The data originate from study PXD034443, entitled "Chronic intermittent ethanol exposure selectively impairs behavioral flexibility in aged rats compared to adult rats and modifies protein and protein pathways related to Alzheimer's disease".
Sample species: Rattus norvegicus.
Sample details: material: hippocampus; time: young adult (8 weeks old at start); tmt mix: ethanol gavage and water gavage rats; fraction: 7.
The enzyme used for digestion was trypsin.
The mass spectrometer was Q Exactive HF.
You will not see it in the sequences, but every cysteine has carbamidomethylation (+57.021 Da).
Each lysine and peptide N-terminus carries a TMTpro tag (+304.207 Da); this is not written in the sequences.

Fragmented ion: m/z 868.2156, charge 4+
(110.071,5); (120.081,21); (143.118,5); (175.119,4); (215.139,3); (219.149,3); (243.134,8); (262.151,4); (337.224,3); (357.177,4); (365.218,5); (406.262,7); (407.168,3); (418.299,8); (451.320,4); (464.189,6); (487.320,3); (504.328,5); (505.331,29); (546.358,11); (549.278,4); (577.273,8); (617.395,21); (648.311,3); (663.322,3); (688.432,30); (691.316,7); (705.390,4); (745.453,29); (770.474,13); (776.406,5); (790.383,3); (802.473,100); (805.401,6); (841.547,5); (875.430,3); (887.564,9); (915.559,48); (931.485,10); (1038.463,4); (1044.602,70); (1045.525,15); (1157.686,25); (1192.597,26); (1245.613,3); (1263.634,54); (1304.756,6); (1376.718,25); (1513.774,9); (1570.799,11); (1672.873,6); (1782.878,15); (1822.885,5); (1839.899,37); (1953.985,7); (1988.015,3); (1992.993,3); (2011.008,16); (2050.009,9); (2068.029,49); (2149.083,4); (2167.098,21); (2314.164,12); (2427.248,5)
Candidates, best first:
1. IQAAGGIELFVGGIGPDGHIAFNEPGSSLVSR, 0.99
Formula: C149[13C]7H246N40[15N]2O47
Theoretical neutral mass: 3468.8326 Da
Error: +0.2 ppm
Explained intensity: 71%
Bonds covered: 22 of 31
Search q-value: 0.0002
Precursor neutral mass: 3468.833 Da
Fragment annotation: H immonium at 110.071, F immonium at 120.081, y(1)+ at 175.119, internal IE-CO at 215.139, internal IE at 243.134, y(2)+ at 262.151, internal GGIE at 357.177, internal PDGH at 407.168, b(1)+ at 418.299, b(2)+ at 546.358, b(3)+ at 617.395, b(4)+ at 688.432, y(7)+ at 705.390, b(5)+ at 745.453, b(6)+ at 802.473, a(7)+ at 887.564, b(7)+ at 915.559, y(9)+ at 931.485, b(8)+ at 1044.602, y(10)+ at 1045.525, b(9)+ at 1157.686, y(11)+ at 1192.597, y(12)-H2O+ at 1245.613, y(12)+ at 1263.634, b(10)+ at 1304.756, y(13)+ at 1376.718, y(14)+ at 1513.774, y(15)+ at 1570.799, y(17)+ at 1782.878, y(18)-NH3+ at 1822.885, y(18)+ at 1839.899, y(20)-NH3+ at 1992.993, y(21)-NH3+ at 2050.009, y(22)-NH3+ at 2149.083